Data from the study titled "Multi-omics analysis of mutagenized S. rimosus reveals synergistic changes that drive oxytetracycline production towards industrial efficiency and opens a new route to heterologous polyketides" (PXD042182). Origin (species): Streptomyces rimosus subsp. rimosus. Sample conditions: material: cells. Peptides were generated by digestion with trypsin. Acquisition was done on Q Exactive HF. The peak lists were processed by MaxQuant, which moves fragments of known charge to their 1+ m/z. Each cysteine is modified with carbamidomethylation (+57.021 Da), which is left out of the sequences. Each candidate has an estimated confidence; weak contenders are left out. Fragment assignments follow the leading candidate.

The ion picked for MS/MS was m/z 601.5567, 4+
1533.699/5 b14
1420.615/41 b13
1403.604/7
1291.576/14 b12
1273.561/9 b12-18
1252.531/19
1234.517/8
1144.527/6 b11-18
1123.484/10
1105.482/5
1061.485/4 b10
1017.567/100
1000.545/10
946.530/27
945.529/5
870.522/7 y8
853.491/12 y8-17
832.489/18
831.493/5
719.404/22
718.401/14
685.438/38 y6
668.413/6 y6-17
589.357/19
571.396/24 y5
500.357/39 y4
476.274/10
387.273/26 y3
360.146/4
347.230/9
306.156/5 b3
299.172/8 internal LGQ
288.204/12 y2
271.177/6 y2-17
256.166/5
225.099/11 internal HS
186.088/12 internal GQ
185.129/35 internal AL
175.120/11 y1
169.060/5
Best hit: APHSPFDHTATEELGQNALVIR
Reliability: firm
Not ruled out: none close
Mods: none
Formula: C105H163N31O34
Monoisotopic mass: 2402.1979 Da
Error: -0.1 ppm
Backbone bonds with an ion: 11 of 21
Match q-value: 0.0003
Protein's organism: Streptomyces rimosus
Residues the ladder does not order: A1-H3, S4-A10, T11-E12, G15-Q16